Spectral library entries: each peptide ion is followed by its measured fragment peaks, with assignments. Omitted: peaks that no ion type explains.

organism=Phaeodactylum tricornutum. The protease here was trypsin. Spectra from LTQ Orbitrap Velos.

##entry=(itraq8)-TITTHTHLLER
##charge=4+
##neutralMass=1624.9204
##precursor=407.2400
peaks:
110.071(135) [imm H]
175.119(88) [y1+]
187.145(63) [IT-CO internal]
215.138(29) [IT internal]
239.113(104) [TH internal]
304.162(42) [y2+]
336.187(34) [y8+++]
340.159(48) [TTH internal]
369.866(95) [y9+++]
384.718(48) [y6++]
402.733(205) [precursor-H2O++++]
402.983(117) [precursor-NH3++++]
417.248(157) [y3+]
441.211(28) [TTHT internal]
444.247(115) [y7-H2O++]
453.252(361) [y7++]
494.768(94) [y8-H2O++]
503.775(389) [y8++]
519.340(103) [b2+]
530.333(116) [y4+]
545.292(185) [y9-H2O++]
545.793(197) [y9-NH3++]
554.298(1000) [y9++]
601.834(98) [y10-H2O++]
610.839(307) [y10++]
667.394(167) [y5+]
768.437(196) [y6+]
905.498(66) [y7+]
1006.531(29) [y8+]
Posterior probability: 0.99

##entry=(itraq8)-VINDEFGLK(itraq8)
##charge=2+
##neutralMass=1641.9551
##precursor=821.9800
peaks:
305.209(352) [cleaved tag]
343.159(53) [IND internal]
359.118(36) [NDE internal]
376.281(166) [a1+]
404.277(1000) [b1+]
451.315(461) [y1+]
489.360(35) [a2+]
517.361(212) [b2+]
564.399(74) [y2+]
621.423(97) [y3+]
631.402(81) [b3+]
746.428(289) [b4+]
768.494(63) [y4+]
875.473(126) [b5+]
897.542(70) [y5+]
1022.548(77) [b6+]
1079.560(128) [b7+]
1126.598(42) [y7+]
1239.698(51) [y8+]
Posterior probability: 0.99